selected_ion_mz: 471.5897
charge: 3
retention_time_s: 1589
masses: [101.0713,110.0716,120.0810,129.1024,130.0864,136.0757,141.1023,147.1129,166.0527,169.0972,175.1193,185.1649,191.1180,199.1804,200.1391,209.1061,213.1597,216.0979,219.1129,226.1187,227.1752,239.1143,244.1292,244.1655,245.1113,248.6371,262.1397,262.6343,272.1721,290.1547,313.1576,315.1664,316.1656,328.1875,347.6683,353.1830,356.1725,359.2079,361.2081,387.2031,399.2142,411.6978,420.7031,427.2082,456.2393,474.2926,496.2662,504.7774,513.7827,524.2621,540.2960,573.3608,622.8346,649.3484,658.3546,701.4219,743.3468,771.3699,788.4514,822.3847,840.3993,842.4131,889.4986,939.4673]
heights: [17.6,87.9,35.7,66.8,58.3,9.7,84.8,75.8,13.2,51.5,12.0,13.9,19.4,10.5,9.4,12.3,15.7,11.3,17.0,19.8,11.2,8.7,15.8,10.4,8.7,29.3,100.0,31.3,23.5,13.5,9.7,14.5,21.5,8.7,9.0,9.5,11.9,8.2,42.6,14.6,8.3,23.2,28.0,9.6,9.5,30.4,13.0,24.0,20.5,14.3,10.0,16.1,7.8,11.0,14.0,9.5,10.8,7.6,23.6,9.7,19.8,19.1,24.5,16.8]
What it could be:
#1 PAFAHTSQVLVDK - very high, 99%
Modifications: none | Error: +0.9 ppm | Matched intensity: 83% | Bonds covered: 12 of 12 | Source protein: Multifunctional protein CAD (CAD, P27708) | Protein positions: 580-592 | Order not shown by the fragments: none
Fragment assignments: 262.1397 [y2] | 110.0716 [imm H] | 141.1023 [a2] | 147.1129 [y1] | 129.1024 [y1-H2O] | 130.0864 [y1-NH3] | 169.0972 [b2] | 361.2081 [y3] | 120.0810 [imm F] | 262.6343 [b5^2] | 474.2926 [y4] | 420.7031 [b8^2] | 889.4986 [y8] | 504.7774 [y9-H2O^2] | 788.4514 [y7] | 411.6978 [b8-H2O^2] | 316.1656 [b3] | 513.7827 [y9^2] | 840.3993 [b8] | 191.1180 [int. AF-CO] | 101.0713 [imm Q] | 219.1129 [int. AF] | 939.4673 [b9] | 573.3608 [y5] | 244.1292 [y2-H2O] | 213.1597 [int. VL] | 387.2031 [b4] | 315.1664 [int. SQV] | 524.2621 [b5] | 658.3546 [y12^2] | 185.1649 [int. VL-CO] | 496.2662 [a5] | 356.1725 [int. FAH] | 216.0979 [int. SQ] | 649.3484 [y12-H2O^2] | 540.2960 [y10-H2O^2] | 822.3847 [b8-H2O] | 313.1576 [b6^2] | 427.2082 [int. AFAH] | 701.4219 [y6] | 347.6683 [b7-H2O^2] | 328.1875 [int. LVD] | 245.1113 [y2-NH3] | 239.1143 [int. HT] | 359.2079 [a4] | 622.8346 [y11^2]

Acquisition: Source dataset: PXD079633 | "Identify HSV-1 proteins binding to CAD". Taxonomy: Homo sapiens. The sample: strain: HEK293T; material: cell lysate; genotype: overexpression of Flag-tagged CAD; treatment: HSV-1 infection. Enzyme used for proteolysis: trypsin. How were the spectra acquired? On Q Exactive, using HCD.